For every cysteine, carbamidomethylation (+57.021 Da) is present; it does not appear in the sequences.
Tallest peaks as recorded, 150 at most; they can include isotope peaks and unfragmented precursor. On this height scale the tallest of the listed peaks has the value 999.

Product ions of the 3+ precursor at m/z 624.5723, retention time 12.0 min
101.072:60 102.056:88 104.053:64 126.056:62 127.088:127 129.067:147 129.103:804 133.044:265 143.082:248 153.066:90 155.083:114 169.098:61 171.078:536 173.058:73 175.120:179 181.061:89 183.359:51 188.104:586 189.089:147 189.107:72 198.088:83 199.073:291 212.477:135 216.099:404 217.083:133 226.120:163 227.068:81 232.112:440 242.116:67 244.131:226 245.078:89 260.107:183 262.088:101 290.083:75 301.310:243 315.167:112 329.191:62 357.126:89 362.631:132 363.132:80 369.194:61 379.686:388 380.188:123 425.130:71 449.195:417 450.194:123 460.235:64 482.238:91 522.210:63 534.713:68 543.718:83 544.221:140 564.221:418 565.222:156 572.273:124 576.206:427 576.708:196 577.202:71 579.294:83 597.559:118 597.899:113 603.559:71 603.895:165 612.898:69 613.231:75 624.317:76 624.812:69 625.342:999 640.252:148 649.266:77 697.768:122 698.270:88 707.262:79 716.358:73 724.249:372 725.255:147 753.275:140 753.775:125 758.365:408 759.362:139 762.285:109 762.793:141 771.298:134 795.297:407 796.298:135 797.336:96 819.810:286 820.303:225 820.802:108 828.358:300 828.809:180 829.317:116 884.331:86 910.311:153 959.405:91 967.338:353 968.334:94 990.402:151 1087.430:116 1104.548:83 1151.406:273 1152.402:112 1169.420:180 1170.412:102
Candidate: NTDEDKW(ox)GDACDNCR
Probability correct: 75%
Peak identities:
ion	m/z
imm E	102.056
imm C(cam)	133.044
y1	175.120
a2	188.104
a2+i	189.107
b2-18	198.088
b2-17	199.073
b2	216.099
y5^2	362.631
y5^2+i	363.132
y3	449.195
y3+i	450.194
y4	564.221
y4+i	565.222
y9-18^2	576.206
y9-18^2+i	576.708
y10-18^2	640.252
y10^2	649.266
y11-18^2	697.768
y11-18^2+i	698.270
y5	724.249
y5+i	725.255
y12-18^2	762.285
y12-17^2	762.793
y12^2	771.298
y6	795.297
y6+i	796.298
y13-18^2	819.810
y13^2	828.809
y13^2+i	829.317
y7	910.311
y8	967.338
y8+i	968.334
y9-18	1151.406
y9-18+i	1152.402
y9	1169.420

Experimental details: Source species: Homo sapiens. Recorded for this sample: material: explant culture medium; clinical group: normal (Collins grade 0-1); treatment: mechanical injury + TNF-alpha/IL-6/sIL-6R; dose: 60% strain impact; 25 ng/mL TNF-alpha + 50 ng/mL IL-6 + 250 ng/mL sIL-6R; time: pooled medium days 3-21; medium: low-glucose phenol red-free DMEM. Enzyme used for proteolysis: trypsin. The instrument in this experiment was Q Exactive HF-X; ions were fragmented by HCD.